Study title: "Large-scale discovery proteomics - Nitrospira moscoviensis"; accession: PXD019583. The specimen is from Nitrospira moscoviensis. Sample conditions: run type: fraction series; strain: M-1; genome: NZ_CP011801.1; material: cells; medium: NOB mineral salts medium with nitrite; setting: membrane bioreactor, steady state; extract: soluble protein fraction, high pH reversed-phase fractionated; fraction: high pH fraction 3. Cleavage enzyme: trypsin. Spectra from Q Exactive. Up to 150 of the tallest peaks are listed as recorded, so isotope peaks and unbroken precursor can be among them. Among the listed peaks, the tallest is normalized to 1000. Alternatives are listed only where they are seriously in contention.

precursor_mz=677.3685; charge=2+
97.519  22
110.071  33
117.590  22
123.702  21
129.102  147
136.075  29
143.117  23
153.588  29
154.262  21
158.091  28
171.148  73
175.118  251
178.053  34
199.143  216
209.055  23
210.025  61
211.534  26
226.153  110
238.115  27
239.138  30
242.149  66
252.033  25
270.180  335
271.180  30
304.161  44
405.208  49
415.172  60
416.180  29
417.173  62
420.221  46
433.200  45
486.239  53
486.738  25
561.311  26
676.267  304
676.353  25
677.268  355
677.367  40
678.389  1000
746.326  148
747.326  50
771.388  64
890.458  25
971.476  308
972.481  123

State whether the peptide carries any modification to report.
Nope.

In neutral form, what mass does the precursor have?
The expression (m/z − 1.00728) × 2 evaluates to 1352.722 Da.

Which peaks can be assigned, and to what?
158.091 -> y1-NH3 | 171.148 -> a2 | 175.118 -> y1 | 199.143 -> b2 | 226.153 -> int(PK) | 270.180 -> b3 | 271.180 -> b3 iso1 | 304.161 -> y2 | 416.180 -> y3-NH3 | 433.200 -> y3 | 486.239 -> y8^2 | 486.738 -> y8^2 iso1 | 677.367 -> parent^2 | 746.326 -> y6 | 747.326 -> y6 iso1 | 971.476 -> y8 | 972.481 -> y8 iso1

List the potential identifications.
{"VVALPKPTDEER": "secure"}